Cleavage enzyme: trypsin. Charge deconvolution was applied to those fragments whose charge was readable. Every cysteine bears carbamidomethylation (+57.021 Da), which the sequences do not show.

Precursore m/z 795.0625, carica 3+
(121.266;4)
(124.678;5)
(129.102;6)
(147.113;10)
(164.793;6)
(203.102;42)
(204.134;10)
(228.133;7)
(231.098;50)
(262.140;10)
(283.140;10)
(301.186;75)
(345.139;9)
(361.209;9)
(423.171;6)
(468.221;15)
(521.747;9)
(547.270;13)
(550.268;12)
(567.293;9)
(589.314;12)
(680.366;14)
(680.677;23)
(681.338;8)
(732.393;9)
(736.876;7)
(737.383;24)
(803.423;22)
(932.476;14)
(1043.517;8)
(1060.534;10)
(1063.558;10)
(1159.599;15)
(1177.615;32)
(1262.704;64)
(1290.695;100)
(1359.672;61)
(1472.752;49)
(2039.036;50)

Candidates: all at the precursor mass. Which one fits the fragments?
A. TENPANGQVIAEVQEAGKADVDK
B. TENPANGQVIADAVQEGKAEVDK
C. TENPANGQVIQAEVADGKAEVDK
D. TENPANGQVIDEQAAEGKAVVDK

Option A: TENPANGQVIAEVQEAGKADVDK.

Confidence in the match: firm
Fragment annotation:
  129.102 y1-18
  147.113 y1
  203.102 a2
  228.133 int. QV
  231.098 b2
  262.140 y2
  283.140 int. NPA
  345.139 b3
  361.209 y3
  468.221 int. PANGQ
  547.270 y5
  567.293 int. PANGQV
  732.393 y7
  736.876 y14^2
  803.423 y8
  932.476 y9
  1043.517 y10-17
  1060.534 y10
  1159.599 y11
  1359.672 y13
  1472.752 y14
  2039.036 y20